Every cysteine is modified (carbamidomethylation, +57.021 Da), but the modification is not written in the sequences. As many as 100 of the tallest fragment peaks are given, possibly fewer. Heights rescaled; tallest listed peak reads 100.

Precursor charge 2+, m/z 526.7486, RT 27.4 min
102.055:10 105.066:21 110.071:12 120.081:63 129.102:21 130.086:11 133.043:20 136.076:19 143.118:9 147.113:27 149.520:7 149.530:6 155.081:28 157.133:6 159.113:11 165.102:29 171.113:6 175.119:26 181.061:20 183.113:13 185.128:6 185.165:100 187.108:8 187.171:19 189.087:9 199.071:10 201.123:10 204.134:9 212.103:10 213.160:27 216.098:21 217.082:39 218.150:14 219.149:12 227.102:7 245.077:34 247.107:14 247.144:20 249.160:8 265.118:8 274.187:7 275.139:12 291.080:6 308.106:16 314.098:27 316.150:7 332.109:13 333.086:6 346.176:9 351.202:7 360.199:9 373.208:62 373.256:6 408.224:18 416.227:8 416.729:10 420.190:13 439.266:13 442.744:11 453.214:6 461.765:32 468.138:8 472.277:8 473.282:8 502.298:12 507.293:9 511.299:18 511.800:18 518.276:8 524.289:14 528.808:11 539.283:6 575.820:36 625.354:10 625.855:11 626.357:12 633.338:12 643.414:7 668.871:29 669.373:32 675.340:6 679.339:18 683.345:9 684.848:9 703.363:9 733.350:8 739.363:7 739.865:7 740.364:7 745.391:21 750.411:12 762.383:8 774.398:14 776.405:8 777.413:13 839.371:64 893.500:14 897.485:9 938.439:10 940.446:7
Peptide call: FCCLVPEK
How sure: 80%
Next best: something unlisted (20%)
What each peak is:
120.081  imm. F
373.208  y3
147.113  y1
745.391  y6
129.102  y1-H2O
133.043  imm. C(cam)
308.106  b2
130.086  y1-NH3
102.055  imm. E
468.138  b3
472.277  y4
453.214  y7++

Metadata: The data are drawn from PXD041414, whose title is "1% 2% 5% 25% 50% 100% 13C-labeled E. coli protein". Sample: Escherichia coli. Sample conditions: material: cells; medium: M9 minimal medium with glucose; extract: TCA-acetone protein extract, FASP tryptic digest; treatment: 13C-glucose labelling; dose: 5% 13C atom abundance. Cleavage enzyme: trypsin. Which instrument and fragmentation? Orbitrap Fusion and HCD.